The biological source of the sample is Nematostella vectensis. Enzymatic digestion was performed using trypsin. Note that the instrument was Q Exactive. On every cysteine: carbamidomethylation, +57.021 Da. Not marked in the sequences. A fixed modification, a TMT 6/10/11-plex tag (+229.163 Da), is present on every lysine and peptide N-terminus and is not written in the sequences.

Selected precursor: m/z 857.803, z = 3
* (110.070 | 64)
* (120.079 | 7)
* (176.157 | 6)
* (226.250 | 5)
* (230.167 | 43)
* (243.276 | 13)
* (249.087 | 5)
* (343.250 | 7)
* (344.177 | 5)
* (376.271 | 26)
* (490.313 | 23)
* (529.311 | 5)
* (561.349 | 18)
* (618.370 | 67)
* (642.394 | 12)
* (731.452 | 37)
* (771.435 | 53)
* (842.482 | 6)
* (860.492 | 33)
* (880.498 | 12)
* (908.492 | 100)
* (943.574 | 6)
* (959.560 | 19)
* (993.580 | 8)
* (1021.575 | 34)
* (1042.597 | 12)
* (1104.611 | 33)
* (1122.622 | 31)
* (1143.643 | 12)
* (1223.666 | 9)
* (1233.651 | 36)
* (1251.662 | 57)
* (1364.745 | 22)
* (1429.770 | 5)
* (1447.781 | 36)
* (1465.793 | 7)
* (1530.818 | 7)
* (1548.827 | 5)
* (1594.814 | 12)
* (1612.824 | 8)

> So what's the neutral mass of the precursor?
Subtract 1.00728 from the m/z and multiply the result by 3: 2570.387 Da.

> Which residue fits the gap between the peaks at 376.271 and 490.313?
The step is 114.042; asparagine (N) has residue mass 114.043 and matches it.

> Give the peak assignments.
376.271 = y1 +K; 490.313 = y2 +N; 561.349 = y3 +A; 618.370 = y4 +G; 731.452 = y5 +L; 860.492 = y6 +E; 959.560 = y7 +V; 343.250 = b1 +I; 529.311 = b3 +EG; 642.394 = b4 +L; 771.435 = b5 +E; 908.492 = b6 +H; 1021.575 = b7 +L; 1122.622 = b8 +T; 1251.662 = b9 +E; 1364.745 = b10 +L; 1465.793 = b11 +T; 1612.824 = b12 +M[Oxidation]; 842.482 = y6-H2O; 1042.597 = y8-CH4SO; 1143.643 = y9-CH4SO; 1104.611 = b8-H2O; 1233.651 = b9-H2O; 1447.781 = b11-H2O; 1548.827 = b12-CH4SO; 1594.814 = b12-H2O; 880.498 = a6; 993.580 = a7; 1223.666 = a9; 249.087 = internal TM[Oxidation]; 344.177 = internal LTE; 110.070 = Imm-H; 230.167 = tag ion

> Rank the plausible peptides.
IEGLEHLTELTM[Oxidation]VELGANK (0.99)

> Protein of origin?
Protein phosphatase 1 regulatory subunit 7 (NEMVEDRAFT_v1g181969, A7RU20), residues 130 to 148.

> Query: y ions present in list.
y1, y2, y3, y4, y5, y6 and y7.

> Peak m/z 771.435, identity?
The signal at m/z 771.435 is annotated b5: the first 5 residues (IEGLE), charge 1+.

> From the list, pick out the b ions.
b1, b3, b4, b5, b6, b7, b8, b9, b10, b11 and b12.